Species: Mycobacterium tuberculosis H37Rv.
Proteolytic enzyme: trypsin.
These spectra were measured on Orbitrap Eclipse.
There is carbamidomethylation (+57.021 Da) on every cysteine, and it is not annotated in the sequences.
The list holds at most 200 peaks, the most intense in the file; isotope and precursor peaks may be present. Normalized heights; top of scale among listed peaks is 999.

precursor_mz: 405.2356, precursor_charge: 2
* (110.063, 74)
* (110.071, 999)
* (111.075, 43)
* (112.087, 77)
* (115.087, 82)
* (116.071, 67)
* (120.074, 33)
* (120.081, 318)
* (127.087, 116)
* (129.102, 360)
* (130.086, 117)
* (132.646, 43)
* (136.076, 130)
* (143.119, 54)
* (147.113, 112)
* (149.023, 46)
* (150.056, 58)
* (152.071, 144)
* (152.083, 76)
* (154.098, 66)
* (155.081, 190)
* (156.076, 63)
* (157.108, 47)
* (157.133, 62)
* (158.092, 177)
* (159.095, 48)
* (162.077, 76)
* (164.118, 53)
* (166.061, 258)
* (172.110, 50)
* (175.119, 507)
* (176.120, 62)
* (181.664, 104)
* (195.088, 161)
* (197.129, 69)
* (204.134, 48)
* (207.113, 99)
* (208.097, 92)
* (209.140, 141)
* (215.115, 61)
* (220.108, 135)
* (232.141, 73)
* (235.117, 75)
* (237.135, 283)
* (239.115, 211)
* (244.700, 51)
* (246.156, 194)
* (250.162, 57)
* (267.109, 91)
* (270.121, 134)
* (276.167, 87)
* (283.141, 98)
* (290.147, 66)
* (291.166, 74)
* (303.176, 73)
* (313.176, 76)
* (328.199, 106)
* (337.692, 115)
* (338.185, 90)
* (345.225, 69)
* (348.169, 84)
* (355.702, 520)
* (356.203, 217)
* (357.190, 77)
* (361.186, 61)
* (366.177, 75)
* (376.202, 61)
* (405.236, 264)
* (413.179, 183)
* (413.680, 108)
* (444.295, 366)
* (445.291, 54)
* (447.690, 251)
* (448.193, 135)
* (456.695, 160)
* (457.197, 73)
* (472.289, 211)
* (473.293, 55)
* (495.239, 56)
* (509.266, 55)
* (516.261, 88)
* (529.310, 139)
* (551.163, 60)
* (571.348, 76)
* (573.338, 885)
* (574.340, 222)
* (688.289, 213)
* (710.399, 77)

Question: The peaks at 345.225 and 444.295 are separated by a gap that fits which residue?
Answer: The spacing of 99.070 matches valine (V), whose residue mass is 99.068.

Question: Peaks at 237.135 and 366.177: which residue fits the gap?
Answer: The spacing comes out at 129.042. That corresponds to glutamate (E), residue mass 129.043.

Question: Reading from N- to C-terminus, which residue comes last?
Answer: Arginine [R].

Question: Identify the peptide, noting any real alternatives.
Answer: VHEVLGR (confident, 99%)

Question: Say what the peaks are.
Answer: 110.071 [immonium H], 111.075 [immonium H 13C], 112.087 [immonium R-NH3], 157.108 [y1-H2O], 158.092 [y1-NH3], 159.095 [y1-NH3 13C], 175.119 [y1], 176.120 [y1 13C], 209.140 [a2], 215.115 [y2-NH3], 232.141 [y2], 237.135 [b2], 239.115 [int(HE-CO)], 267.109 [int(HE)], 328.199 [y3-NH3], 338.185 [a3], 345.225 [y3], 348.169 [b3-H2O], 355.702 [y6++], 356.203 [y6++ 13C], 366.177 [b3], 405.236 [precursor++], 444.295 [y4], 573.338 [y5], 574.340 [y5 13C], 710.399 [y6]

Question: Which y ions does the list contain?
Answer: y1, y2, y3, y4, y5 and y6.

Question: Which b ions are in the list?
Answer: b2 and b3.